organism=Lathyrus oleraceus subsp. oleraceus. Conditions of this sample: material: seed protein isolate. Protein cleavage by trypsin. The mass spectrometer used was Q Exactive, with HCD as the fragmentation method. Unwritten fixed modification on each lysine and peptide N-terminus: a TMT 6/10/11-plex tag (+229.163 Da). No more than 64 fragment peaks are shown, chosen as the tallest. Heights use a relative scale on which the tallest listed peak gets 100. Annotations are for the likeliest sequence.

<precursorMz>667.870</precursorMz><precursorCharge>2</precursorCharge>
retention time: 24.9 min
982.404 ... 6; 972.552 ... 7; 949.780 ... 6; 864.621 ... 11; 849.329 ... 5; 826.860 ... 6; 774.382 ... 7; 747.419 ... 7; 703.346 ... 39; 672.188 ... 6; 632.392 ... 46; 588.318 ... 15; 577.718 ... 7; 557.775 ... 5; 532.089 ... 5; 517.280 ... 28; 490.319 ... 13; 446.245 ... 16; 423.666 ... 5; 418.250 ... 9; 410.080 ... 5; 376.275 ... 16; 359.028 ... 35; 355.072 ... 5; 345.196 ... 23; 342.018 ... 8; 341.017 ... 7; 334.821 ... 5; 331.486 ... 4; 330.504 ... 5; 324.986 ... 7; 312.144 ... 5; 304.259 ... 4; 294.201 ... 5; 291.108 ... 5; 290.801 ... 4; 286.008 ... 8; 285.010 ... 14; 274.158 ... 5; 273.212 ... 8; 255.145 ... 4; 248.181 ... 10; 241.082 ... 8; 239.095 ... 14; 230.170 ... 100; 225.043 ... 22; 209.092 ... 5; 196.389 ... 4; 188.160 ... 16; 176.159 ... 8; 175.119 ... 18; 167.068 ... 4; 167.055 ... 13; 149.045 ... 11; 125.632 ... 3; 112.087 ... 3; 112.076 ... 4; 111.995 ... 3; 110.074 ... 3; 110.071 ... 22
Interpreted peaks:
| m/z | ion |
|---|---|
| 230.170 | intact tag |
| 345.196 | b(1) |
| 376.275 | y(1) |
| 418.250 | a(2) |
| 446.245 | b(2) |
| 490.319 | y(2) |
| 517.280 | b(3) |
| 588.318 | b(4) |
| 632.392 | y(4) |
| 703.346 | b(5) |
| 747.419 | y(5) |
| 774.382 | b(6) |
Proposed sequence: DTAADAANK
Conf.: very strong, 99%
Molecular formula: C50[13C]8H97N13[15N]2O20 | Backbone bonds with an ion: 8 of 8 | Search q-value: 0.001 | Protein match: Late embryogenesis abundant protein ECP63-like domain-containing protein (KIW84_062107, A0A9D5A5D8) | Protein's organism: Pisum sativum | Measured neutral mass: 1333.725 Da | Residues the ladder does not order: none